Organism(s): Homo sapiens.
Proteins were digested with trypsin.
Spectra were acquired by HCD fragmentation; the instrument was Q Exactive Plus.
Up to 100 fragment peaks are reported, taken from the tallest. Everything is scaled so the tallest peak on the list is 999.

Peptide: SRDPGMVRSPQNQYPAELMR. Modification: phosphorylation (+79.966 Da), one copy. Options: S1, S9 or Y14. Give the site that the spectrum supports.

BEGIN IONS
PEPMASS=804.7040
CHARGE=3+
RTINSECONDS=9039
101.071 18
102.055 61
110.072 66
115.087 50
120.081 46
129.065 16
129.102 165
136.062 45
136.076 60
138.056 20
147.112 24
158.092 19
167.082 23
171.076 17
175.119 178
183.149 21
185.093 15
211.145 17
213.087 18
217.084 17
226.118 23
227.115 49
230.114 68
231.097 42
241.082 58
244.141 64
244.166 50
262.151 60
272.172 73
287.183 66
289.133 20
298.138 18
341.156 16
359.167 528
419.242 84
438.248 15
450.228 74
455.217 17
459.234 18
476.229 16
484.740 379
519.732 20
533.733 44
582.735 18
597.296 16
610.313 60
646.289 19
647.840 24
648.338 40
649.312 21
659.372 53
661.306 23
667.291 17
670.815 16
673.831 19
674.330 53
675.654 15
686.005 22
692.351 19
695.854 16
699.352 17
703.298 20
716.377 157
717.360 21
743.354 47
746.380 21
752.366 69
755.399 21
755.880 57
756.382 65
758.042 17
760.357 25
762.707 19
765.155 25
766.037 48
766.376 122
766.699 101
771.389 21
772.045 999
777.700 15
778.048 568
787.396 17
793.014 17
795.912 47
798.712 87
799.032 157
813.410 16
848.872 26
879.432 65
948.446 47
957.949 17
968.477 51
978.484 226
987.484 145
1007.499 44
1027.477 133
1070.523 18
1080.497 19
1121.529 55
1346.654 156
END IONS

The modification resides on S9; written in full, SRDPGMVRS(+79.97)PQNQYPAELMR. The evidence from y7 at 879.432, y9 at 1121.529 and y11 at 1346.654 fits S9 and not Y14. S9, not S1, is consistent with b3 at 359.167, b8^2 at 450.228 and y17^2 at 1027.477.

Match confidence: confident
Peak annotations:
- 175.119: y1
- 419.242: y3
- 716.377: y6
- 879.432: y7
- 1007.499: y8
- 1121.529: y9
- 1346.654: y11
- 673.831: y11^2
- 1027.477: y17^2
- 244.141: b2
- 359.167: b3
- 743.354: b7
- 450.228: b8^2
- 533.733: b9^2
- 646.289: b11^2
- 703.298: b12^2
- 848.872: b14^2
- 158.092: y1-NH3
- 289.133: y2-NH3
- 699.352: y6-NH3
- 978.484: y17-H3PO4^2
- 227.115: b2-NH3
- 341.156: b3-H2O
- 968.477: b9-H3PO4
- 484.740: b9-H3PO4^2
- 597.296: b11-H3PO4^2
- 948.446: b17-H3PO4^2
- 1070.523: b19-H3PO4^2
- 772.045: parent-H3PO4^3
- 798.712: parent-H2O^3
- 799.032: parent-NH3^3
- 185.093: internal DP-CO
- 213.087: internal DP
- 226.118: internal PQ
- 298.138: internal PAE
- 101.071: imm Q
- 102.055: imm E
- 136.076: imm Y